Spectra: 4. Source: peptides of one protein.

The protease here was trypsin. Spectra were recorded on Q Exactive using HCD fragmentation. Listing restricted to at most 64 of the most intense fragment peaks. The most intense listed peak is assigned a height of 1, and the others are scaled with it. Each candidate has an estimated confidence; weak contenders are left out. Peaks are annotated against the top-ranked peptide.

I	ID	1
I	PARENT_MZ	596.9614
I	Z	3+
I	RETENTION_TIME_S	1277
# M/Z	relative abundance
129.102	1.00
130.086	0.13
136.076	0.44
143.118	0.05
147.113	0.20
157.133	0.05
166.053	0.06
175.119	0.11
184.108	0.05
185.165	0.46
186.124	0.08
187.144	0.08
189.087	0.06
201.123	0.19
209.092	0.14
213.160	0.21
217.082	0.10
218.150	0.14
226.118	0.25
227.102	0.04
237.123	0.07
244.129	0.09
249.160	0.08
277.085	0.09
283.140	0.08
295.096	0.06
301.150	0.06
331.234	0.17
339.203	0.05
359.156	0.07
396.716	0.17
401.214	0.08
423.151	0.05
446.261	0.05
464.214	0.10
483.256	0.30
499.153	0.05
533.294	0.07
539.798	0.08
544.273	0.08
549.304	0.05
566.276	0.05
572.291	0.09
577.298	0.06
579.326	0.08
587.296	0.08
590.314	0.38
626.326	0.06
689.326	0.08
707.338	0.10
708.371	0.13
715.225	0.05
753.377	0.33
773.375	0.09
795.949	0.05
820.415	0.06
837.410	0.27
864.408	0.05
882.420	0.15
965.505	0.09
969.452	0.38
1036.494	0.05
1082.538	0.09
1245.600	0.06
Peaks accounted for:
- y1+, 147.113
- y2+, 218.150
- y3+, 331.234
- y4+, 446.261
- y5+, 533.294
- y6+, 590.314
- y7+, 753.377
- y8+, 882.420
- y9+, 969.452
- y10+, 1082.538
- y11+, 1245.600
- y14++, 773.375
- b2+, 244.129
- b3+, 359.156
- b5+, 544.273
- b6+, 707.338
- b7+, 820.415
- b9+, 1036.494
- y1-H2O+, 129.102
- y1-NH3+, 130.086
- y2-NH3+, 201.123
- y8-H2O+, 864.408
- b2-H2O+, 226.118
- b2-NH3+, 227.102
- b6-H2O+, 689.326
- internal-GK, 186.124
- internal-SE-CO, 189.087
- internal-SE, 217.082
- internal-KN[+0.9840]G, 301.150
- internal-YGSD, 423.151
- internal-N[+0.9840]GKY, 464.214
- imm(Y), 136.076
Possible peptides:
1. DKN[+0.9840]GKYISEYGSDLAK (prob. 0.98)

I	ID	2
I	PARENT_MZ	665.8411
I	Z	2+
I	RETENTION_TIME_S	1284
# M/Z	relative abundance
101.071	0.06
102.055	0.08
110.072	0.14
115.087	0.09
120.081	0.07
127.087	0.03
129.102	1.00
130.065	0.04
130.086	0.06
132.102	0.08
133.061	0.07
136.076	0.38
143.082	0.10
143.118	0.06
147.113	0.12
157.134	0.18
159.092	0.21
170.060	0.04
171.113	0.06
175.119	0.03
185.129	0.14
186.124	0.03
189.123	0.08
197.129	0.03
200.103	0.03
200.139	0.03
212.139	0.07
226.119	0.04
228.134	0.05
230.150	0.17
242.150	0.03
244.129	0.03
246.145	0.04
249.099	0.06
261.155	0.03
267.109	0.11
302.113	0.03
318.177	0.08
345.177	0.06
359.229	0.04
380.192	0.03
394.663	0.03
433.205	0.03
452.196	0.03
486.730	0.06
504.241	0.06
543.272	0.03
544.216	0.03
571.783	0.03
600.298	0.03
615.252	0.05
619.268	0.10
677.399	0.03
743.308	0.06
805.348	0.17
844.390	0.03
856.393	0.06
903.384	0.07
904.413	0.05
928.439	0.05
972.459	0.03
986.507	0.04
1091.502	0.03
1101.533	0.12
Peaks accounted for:
- y1+, 132.102
- y2+, 189.123
- y3+, 246.145
- y4+, 359.229
- y10+, 986.507
- y11+, 1101.533
- b2+, 230.150
- b3+, 345.177
- b8+, 844.390
- b9+, 972.459
- b9++, 486.730
- b10++, 543.272
- b11++, 571.783
- b12++, 600.298
- y2-H2O+, 171.113
- y3-H2O+, 228.134
- b2-H2O+, 212.139
- b6-NH3+, 619.268
- imm(Q), 101.071
- imm(H), 110.072
- imm(F), 120.081
Possible peptides:
1. TKDSFGHAQLGGL (prob. 0.99)

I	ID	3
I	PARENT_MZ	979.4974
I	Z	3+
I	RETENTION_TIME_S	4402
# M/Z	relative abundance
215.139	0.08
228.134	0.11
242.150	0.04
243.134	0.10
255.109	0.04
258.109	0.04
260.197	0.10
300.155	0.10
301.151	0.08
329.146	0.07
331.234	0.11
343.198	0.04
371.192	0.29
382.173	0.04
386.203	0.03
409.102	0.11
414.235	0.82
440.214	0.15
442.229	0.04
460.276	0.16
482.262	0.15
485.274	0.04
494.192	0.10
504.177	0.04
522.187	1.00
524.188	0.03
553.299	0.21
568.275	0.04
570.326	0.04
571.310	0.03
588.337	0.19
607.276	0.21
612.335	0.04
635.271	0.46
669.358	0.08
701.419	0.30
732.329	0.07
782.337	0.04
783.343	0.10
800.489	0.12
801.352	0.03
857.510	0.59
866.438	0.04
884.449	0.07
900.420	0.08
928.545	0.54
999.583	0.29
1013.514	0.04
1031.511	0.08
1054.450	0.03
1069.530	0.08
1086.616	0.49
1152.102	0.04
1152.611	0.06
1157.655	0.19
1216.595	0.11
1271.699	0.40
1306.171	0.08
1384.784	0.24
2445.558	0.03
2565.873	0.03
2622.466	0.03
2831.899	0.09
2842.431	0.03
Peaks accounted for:
- y2+, 260.197
- y3+, 331.234
- y4+, 460.276
- y5+, 588.337
- y6+, 701.419
- y7+, 800.489
- y8+, 857.510
- y9+, 928.545
- y10+, 999.583
- y11+, 1086.616
- y12+, 1157.655
- y13+, 1271.699
- y14+, 1384.784
- b2+, 243.134
- b3+, 300.155
- b4+, 371.192
- b5+, 522.187
- b6+, 635.271
- b7+, 782.337
- b10+, 1054.450
- y5-H2O+, 570.326
- y5-NH3+, 571.310
- b5-H2O+, 504.177
- a2+, 215.139
- a4+, 343.198
- a5+, 494.192
- a6+, 607.276
- internal-IN, 228.134
- internal-IQ, 242.150
- internal-QE, 258.109
- internal-ASAA, 301.151
- internal-QEA, 329.146
- internal-INAS, 386.203
- internal-EGAC[+47.9847], 409.102
- internal-SVIN, 414.235
- internal-IQEA, 442.229
- internal-PTSVIN, 612.335
Possible peptides:
1. LEGAC[+47.9847]IFGQSGGPTSVINASAAGVIQEALK (prob. 0.90)

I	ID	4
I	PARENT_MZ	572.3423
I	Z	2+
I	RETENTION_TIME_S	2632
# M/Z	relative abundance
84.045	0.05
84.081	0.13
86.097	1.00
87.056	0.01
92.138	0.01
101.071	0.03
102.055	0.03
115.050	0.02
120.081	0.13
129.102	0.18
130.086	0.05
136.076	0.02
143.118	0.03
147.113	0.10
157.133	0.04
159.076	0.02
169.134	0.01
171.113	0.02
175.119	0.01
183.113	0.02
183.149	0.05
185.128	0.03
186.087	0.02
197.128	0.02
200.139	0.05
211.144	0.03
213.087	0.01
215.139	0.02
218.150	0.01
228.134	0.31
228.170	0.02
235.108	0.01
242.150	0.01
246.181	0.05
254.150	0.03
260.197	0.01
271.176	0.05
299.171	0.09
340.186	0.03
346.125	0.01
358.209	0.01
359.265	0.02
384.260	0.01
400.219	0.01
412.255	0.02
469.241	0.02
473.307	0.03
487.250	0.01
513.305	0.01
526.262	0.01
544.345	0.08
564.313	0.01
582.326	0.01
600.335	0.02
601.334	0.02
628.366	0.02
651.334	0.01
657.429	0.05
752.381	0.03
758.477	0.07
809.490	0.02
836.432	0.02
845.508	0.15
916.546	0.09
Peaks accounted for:
- y1+, 147.113
- y2+, 246.181
- y3+, 359.265
- y4+, 473.307
- y5+, 544.345
- y6+, 657.429
- y7+, 758.477
- y8+, 845.508
- y9+, 916.546
- b2+, 115.050
- b3+, 228.134
- b4+, 299.171
- b6+, 487.250
- b7+, 600.335
- y1-H2O+, 129.102
- y1-NH3+, 130.086
- y2-H2O+, 228.170
- b6-H2O+, 469.241
- b7-H2O+, 582.326
- a2+, 87.056
- a3+, 200.139
- a4+, 271.176
- internal-GL-CO, 143.118
- internal-LA-CO, 157.133
- internal-AS, 159.076
- internal-GL, 171.113
- internal-LA, 185.128
- internal-AN, 186.087
- internal-TL-H2O, 197.128
- internal-TL, 215.139
- internal-GLA, 242.150
- internal-TLAN, 400.219
- internal-LANI, 412.255
- imm(K-NH3), 84.081
- imm(L/I), 86.097
Possible peptides:
1. GGLASTLANIVK (prob. 0.99)

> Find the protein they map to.
Pyrophosphate--fructose 6-phosphate 1-phosphotransferase (pfp, A3DCA6, Acetivibrio thermocellus).

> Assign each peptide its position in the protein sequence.
LEGACIFGQSGGPTSVINASAAGVIQEALK (4-33), DKNGKYISEYGSDLAK (249-264), TKDSFGHAQLGGL (265-277), GGLASTLANIVK (275-286).

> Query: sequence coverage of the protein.
16% coverage, from 68 of 415 residues.